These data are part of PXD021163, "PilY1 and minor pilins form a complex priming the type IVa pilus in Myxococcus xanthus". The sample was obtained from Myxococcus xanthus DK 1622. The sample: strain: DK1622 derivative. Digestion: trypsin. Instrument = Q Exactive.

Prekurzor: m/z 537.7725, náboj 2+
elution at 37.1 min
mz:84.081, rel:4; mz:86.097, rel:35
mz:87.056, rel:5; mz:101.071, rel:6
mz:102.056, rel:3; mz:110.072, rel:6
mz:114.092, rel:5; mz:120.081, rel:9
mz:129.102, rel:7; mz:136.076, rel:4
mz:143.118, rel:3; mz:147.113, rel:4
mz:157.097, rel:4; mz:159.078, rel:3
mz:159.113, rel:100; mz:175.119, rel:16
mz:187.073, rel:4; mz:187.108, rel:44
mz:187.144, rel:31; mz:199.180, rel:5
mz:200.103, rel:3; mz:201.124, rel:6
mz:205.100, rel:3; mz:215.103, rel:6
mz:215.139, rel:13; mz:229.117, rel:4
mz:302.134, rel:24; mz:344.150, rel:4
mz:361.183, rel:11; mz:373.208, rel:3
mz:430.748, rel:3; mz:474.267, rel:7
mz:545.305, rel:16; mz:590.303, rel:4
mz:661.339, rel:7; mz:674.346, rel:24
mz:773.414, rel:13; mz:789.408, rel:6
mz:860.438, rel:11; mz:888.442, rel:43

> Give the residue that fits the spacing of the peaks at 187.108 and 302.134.
A gap of 115.026 fits aspartate (D), residue mass 115.027.

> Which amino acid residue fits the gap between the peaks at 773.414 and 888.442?
gap=115.028; residue=aspartate (D); residue mass=115.027

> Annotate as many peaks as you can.
ion	m/z
immonium L/I	86.10
immonium E	102.06
int. GE-CO	159.08
a2	159.11
y1	175.12
int. GE	187.07
b2	187.11
int. VE-CO	201.12
int. VD	215.10
int. VE	229.12
b3	302.13
y3	361.18
y4	474.27
y5	545.31
y6	674.35
y7	773.41
y8	888.44

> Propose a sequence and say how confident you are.
1. SVDVEALGER - 0.99

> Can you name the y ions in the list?
y1, y3, y4, y5, y6, y7 and y8.

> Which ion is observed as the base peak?
The ion at m/z 159.113 is a2, corresponding to the first 2 residues (SV), charge 1+, minus CO.